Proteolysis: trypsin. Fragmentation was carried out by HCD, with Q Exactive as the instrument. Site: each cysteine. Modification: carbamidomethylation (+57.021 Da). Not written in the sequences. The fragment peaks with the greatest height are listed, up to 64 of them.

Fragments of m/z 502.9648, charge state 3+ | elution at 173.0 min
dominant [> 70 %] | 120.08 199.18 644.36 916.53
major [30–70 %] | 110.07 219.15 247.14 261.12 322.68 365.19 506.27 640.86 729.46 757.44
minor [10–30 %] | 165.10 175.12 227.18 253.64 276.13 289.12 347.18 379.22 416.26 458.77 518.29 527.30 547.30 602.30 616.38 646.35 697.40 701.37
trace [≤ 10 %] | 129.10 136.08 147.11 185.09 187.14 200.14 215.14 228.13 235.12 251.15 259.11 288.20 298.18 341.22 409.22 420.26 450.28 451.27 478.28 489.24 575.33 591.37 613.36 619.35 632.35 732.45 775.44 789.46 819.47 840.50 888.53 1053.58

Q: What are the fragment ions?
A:
y1 +R 175.12
y3 +SF 409.22
y4 +P 506.27
y4^2+ 253.64
y5 +L 619.35
y6 +L 732.45
y7 +S 819.47
y8 +P 916.53
y8^2+ 458.77
y9 +H 1053.58
y9^2+ 527.30
y11^2+ +NI 640.86
y12^2+ +I 697.40
b2 +LI 227.18
b3 +N 341.22
b5 +IH 591.37
b7 +PS 775.44
b8 +L 888.53
y4-17 489.24
y9-18^2+ 518.29
y10-17^2+ 575.33
y11-17^2+ 632.35
b7-18 757.44
b7-18^2+ 379.22
a2 199.18
internal PS 185.09
internal IN-28 200.14
internal IN 228.13
internal IH 251.15
internal PSL 298.18
internal NIH 365.19
internal INIH 478.28
imm H 110.07
imm F 120.08

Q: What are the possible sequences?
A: LINIHPSLLPSFR, probability 99%

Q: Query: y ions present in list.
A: y1, y3, y4, y5, y6, y7, y8, y9, y11 and y12.

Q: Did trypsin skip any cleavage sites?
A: None were missed.

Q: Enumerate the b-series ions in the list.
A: b2, b3, b5, b7 and b8.